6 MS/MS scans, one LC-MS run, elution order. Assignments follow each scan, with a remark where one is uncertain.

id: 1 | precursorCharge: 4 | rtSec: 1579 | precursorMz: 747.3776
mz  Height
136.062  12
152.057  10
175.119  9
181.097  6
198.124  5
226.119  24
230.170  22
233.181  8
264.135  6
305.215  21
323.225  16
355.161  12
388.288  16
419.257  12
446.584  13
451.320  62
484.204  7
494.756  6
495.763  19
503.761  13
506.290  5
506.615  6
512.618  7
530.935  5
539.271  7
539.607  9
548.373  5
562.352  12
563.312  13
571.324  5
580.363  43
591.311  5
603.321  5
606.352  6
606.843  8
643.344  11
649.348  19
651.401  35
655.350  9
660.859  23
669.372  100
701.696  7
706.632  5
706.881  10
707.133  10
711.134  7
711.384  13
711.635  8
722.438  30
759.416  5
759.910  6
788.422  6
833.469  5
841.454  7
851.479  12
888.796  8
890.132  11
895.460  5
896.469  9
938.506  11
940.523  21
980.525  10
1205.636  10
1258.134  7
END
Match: [+304.2071]-NSGPQGPRRT[+79.9663]PTM[+15.9949]PQEEAAEK[+304.2071] via the M+1 peak (0.85) / [+304.2071]-NSGPQGPRRT[+79.9663]P[+15.9949]TMPQEEAAEK[+304.2071] via the M+1 peak (0.15)
The fragments leave the site open.
Mods: a TMTpro tag on the N-terminus, phosphorylation on T10, oxidation on M13 and a TMTpro tag on K21
Order taken from the database: P4-Q5, G6-M13, P14-Q15
Peak assignments (best match): 451.32 y1 | 580.36 y2 | 651.40 y3 | 722.44 y4 | 851.48 y5 | 980.53 y6 | 1205.64 y8 | 603.32 y8^2+ | 419.26 b1 | 506.29 b2 | 563.31 b3 | 788.42 b5 | 562.35 y2-18 | 833.47 y5-18 | 895.46 y13-98^2+ | 643.34 b4-17 | 669.37 b10-98^2+ | 198.12 int(PQ-28) | 226.12 int(PQ) | 355.16 int(PQE) | 484.20 int(PQEE) | 305.22 cleaved tag

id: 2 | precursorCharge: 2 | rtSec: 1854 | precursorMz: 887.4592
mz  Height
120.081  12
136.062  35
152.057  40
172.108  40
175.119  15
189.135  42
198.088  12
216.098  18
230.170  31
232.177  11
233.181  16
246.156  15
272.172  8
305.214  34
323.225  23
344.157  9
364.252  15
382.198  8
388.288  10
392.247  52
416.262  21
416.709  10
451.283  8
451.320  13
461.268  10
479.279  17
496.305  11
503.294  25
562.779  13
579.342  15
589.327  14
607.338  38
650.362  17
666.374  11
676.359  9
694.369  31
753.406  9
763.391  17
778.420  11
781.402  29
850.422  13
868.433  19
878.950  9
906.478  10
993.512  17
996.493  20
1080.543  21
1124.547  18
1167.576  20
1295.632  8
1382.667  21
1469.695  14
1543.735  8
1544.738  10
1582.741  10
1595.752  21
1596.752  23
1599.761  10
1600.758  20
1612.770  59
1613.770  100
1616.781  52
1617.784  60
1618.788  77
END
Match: [+304.2071]-SSQSSSQQFSGIGR[+14.0157] (0.90)
Mods: a TMTpro tag on the N-terminus and methylation on R14
Order taken from the database: G11-I12
Peak assignments: 189.14 y1 | 246.16 y2 | 416.26 y4 | 503.29 y5 | 650.36 y6 | 778.42 y7 | 906.48 y8 | 993.51 y9 | 1080.54 y10 | 1167.58 y11 | 1295.63 y12 | 1382.67 y13 | 392.25 b1 | 479.28 b2 | 607.34 b3 | 694.37 b4 | 781.40 b5 | 868.43 b6 | 996.49 b7 | 1124.55 b8 | 172.11 y1-17 | 461.27 b2-18 | 589.33 b3-18 | 676.36 b4-18 | 763.39 b5-18 | 850.42 b6-18 | 364.25 a1 | 451.28 a2 | 579.34 a3 | 666.37 a4 | 753.41 a5 | 878.95 precursor-17^2+ | 198.09 int(SQ-18) | 216.10 int(SQ) | 344.16 int(SQQ) | 120.08 immonium F | 305.21 cleaved tag

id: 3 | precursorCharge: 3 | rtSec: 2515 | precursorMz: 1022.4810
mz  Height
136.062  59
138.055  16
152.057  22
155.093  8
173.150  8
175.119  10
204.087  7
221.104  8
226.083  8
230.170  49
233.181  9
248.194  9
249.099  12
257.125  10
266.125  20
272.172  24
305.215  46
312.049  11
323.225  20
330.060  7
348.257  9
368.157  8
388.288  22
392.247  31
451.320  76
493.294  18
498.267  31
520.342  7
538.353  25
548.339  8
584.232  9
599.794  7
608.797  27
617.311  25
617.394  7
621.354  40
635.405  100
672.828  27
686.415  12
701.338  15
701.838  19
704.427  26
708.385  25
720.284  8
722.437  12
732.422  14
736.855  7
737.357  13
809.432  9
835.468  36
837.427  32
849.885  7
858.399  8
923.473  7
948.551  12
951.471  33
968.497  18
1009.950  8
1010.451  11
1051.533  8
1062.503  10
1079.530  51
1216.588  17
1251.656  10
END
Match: [+304.2071]-STQSENQHQGAQDTSDLMS[+79.9663]PSK[+304.2071] via the M+1 peak (0.99)
Mods: a TMTpro tag on the N-terminus, phosphorylation on S19 and a TMTpro tag on K22
Order taken from the database: Q12-D13, T14-D16, L17-S19
Peak assignments: 451.32 y1 | 538.35 y2 | 635.41 y3 | 392.25 b1 | 493.29 b2 | 621.35 b3 | 708.39 b4 | 837.43 b5 | 951.47 b6 | 1079.53 b7 | 1216.59 b8 | 608.80 b8^2+ | 672.83 b9^2+ | 701.34 b10^2+ | 736.86 b11^2+ | 858.40 b13^2+ | 1009.95 b16^2+ | 520.34 y2-18 | 617.39 y3-18 | 704.43 y4-98 | 835.47 y5-98 | 948.55 y6-98 | 1251.66 y9-98 | 1062.50 b7-17 | 599.79 b8-18^2+ | 849.89 b13-17^2+ | 809.43 a5 | 923.47 a6 | 1051.53 a7 | 257.13 int(QGA) | 266.13 int(QH) | 305.22 cleaved tag | 701.84 b10^2+ iso1 | 737.36 b11^2+ iso1 | 1010.45 b16^2+ iso1

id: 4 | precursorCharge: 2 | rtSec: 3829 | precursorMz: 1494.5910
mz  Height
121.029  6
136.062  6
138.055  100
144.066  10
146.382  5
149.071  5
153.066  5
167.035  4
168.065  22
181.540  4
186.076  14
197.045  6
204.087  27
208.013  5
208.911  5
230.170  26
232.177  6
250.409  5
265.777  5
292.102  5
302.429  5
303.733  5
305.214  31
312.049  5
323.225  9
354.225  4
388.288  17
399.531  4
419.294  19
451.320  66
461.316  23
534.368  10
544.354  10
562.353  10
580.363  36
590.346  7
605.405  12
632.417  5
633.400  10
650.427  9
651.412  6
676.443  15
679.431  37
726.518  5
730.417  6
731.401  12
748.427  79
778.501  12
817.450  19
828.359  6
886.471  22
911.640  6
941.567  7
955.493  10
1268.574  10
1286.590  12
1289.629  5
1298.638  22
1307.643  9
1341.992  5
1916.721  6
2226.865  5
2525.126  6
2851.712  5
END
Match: [+304.2071]-RTADS[+79.9663]S[+79.9663]S[+79.9663]S[+79.9663]EDEEEYVVEK[+304.2071] (0.80)
Peak assignments: 451.32 y1 | 580.36 y2 | 679.43 y3 | 778.50 y4 | 941.57 y5 | 461.32 b1 | 633.40 b3 | 748.43 b4 | 562.35 y2-18 | 544.35 b2-18 | 730.42 b4-18 | 731.40 b4-17 | 817.45 b5-98 | 534.37 a2 | 605.41 a3 | 305.21 cleaved tag

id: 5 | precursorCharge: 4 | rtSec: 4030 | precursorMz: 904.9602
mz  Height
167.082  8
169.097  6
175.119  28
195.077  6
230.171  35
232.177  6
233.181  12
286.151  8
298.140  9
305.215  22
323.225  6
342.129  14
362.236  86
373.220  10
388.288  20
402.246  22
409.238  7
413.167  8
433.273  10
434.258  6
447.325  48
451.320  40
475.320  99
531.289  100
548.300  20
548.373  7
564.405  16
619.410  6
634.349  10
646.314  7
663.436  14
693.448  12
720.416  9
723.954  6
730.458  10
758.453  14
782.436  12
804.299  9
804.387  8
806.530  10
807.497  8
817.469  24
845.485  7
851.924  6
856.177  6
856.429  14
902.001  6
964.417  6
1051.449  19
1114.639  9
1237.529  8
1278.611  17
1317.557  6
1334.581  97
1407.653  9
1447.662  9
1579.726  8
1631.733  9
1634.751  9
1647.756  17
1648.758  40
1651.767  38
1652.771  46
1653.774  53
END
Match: [+304.2071]-NQSPAEAEK[+304.2071]PAASTS[+79.9663]PSC[+57.0215]PSLPPHLPTR via the M+1 peak (0.25) / [+304.2071]-NQSPAEAEK[+304.2071]PAAS[+79.9663]TSPSC[+57.0215]PSLPPHLPTR via the M+1 peak (0.10) / [+304.2071]-NQSPAEAEK[+304.2071]PAASTSPS[+79.9663]C[+57.0215]PSLPPHLPTR via the M+1 peak (0.05) / [+304.2071]-NQSPAEAEK[+304.2071]PAAST[+79.9663]SPSC[+57.0215]PSLPPHLPTR via the M+1 peak (0.05)
The fragments leave the site open.
Peak assignments (best match): 175.12 y1 | 373.22 y3 | 720.42 y6 | 817.47 y7 | 409.24 y7^2+ | 1114.64 y10 | 634.35 b3 | 782.44 b9^2+ | 902.00 b12^2+ | 305.22 cleaved tag

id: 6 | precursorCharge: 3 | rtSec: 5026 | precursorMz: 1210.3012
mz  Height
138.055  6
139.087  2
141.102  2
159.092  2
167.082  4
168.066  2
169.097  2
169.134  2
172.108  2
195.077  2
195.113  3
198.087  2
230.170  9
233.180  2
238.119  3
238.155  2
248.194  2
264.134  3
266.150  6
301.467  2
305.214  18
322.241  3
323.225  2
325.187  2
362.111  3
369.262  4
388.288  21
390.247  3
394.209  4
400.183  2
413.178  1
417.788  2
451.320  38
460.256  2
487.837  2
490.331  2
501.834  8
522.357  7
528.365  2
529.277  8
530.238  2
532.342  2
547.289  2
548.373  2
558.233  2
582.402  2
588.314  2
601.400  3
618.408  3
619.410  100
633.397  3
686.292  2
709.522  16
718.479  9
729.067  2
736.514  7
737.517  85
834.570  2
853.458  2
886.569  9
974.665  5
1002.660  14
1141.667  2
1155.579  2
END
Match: [+304.2071]-K[+304.2071]PPAPPS[+79.9663]PVQSQSPSTNWS[+79.9663]PAVPAK[+304.2071] via the M+1 peak (0.65) / [+304.2071]-K[+304.2071]PPAPPSPVQSQS[+79.9663]PSTNWS[+79.9663]PAVPAK[+304.2071] via the M+1 peak (0.05) / [+304.2071]-K[+304.2071]PPAPPS[+79.9663]PVQSQS[+79.9663]PSTNWSPAVPAK[+304.2071] via the M+1 peak (0.05)
The fragments leave the site open.
Peak assignments (best match): 451.32 y1 | 522.36 y2 | 619.41 y3 | 718.48 y4 | 886.57 y6 | 737.52 b1 | 369.26 b1^2+ | 834.57 b2 | 417.79 b2^2+ | 1002.66 b4 | 501.83 b4^2+ | 601.40 y3-18 | 1141.67 y8-98 | 633.40 b7-98^2+ | 709.52 a1 | 974.67 a4 | 141.10 int(PA-28) | 169.10 int(PA) | 195.11 int(PP) | 266.15 int(PPA) | 325.19 int(PVQ) | 362.11 int(PPS[+79.9663]) | 400.18 int(SQSP) | 460.26 int(PPAPP) | 558.23 int(PPS[+79.9663]PV) | 686.29 int(PPS[+79.9663]PVQ) | 159.09 immonium W | 305.21 cleaved tag

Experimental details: Organism: Mus musculus. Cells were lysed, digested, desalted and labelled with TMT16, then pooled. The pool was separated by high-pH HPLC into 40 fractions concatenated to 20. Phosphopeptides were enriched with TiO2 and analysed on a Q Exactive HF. enzyme=trypsin. MS/MS on Q Exactive HF, fragmentation by HCD.